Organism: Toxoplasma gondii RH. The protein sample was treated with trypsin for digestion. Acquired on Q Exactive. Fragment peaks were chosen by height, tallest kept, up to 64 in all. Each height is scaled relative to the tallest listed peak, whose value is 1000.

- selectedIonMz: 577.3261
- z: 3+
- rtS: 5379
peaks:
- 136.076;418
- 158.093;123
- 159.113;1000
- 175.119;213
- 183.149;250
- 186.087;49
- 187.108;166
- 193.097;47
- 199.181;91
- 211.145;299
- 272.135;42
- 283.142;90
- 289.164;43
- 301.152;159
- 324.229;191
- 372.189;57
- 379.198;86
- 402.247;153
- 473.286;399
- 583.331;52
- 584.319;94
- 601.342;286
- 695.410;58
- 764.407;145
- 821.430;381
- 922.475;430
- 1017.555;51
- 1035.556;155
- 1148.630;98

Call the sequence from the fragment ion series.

The precursor appears at m/z 577.3261 with charge 3+; its neutral mass is 1728.956 Da.

y series, C-terminal end first, starting from the mass of water plus a proton (19.018):
y1 175.119: +156.101 = R
y2 289.164: +114.045 = N
y3 402.247: +113.083 = L/I
y4 473.286: +71.039 = A
y5 601.342: +128.056 = Q
y6 764.407: +163.065 = Y
y7 821.430: +57.023 = G
y8 922.475: +101.045 = T
y9 1035.556: +113.081 = L/I
How far from the last y ion to MH+? 694.41 = unidentified residues

b fragments, read from the N-terminus, starting with one proton (1.007):
b2 187.108: +186.101 = a gap that may be S + V (this step gives no order)
b3 301.152: +114.044 = N
b4 372.189: +71.037 = A
b? 695.410: +323.221 = unidentified residues

Partial sequence: [186.101 Da]NA[323.221 Da]LTGYQALNR. Leu and Ile weigh the same, so both are written L.

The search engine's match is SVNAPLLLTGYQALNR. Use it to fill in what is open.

The gap of 186.101 is SV, calculated 186.100.
The gap of 323.221 is PLL, calculated 323.221.
Peptide mass: 1728.952 Da (calculated).

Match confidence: 99%
Fragment annotation: [(175.119, "y1"), (289.164, "y2"), (402.247, "y3"), (473.286, "y4"), (601.342, "y5"), (764.407, "y6"), (821.430, "y7"), (922.475, "y8"), (1035.556, "y9"), (187.108, "b2"), (301.152, "b3"), (372.189, "b4"), (695.410, "b7"), (158.093, "y1-NH3"), (272.135, "y2-NH3"), (584.319, "y5-NH3"), (1017.555, "y9-H2O"), (283.142, "b3-H2O"), (159.113, "a2"), (183.149, "int PL-CO"), (186.087, "int NA"), (211.145, "int PL"), (324.229, "int PLL"), (136.076, "imm(Y)")]